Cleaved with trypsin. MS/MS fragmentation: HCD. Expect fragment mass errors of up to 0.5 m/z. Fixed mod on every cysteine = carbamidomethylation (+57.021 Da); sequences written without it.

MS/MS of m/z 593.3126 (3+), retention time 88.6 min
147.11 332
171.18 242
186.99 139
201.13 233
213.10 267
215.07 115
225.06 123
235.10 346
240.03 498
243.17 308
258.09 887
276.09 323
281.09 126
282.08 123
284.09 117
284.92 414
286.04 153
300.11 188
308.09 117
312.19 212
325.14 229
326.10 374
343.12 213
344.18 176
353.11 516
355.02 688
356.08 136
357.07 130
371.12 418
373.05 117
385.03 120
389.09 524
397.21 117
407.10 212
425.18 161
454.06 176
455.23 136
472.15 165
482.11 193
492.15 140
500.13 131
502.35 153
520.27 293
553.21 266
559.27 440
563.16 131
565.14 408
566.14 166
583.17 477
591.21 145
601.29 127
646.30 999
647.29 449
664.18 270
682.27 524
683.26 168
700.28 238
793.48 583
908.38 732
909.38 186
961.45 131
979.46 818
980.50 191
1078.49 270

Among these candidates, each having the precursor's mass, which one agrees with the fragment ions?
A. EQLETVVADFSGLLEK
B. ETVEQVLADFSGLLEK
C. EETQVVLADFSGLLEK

EQLETVVADFSGLLEK, choice A. Matching the b and y ions to the spectrum gives 17 for A, 11 for B and 11 for C.

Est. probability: 0.99
Labelled peaks: 147.11 y1 | 240.03 b2-H2O | 258.09 b2 | 276.09 y2 | 343.12 a3 | 353.11 b3-H2O | 371.12 b3 | 389.09 y3 | 397.21 y7++ | 472.15 a4 | 482.11 b4-H2O | 500.13 b4 | 502.35 y4 | 559.27 y5 | 583.17 b5-H2O | 601.29 b5 or b11-H2O++ | 646.30 y6 | 647.29 y6 isotope | 682.27 b6-H2O | 700.28 b6 | 793.48 y7 | 908.38 y8 | 909.38 y8 isotope | 961.45 y9-H2O | 979.46 y9 | 980.50 y9 isotope | 1078.49 y10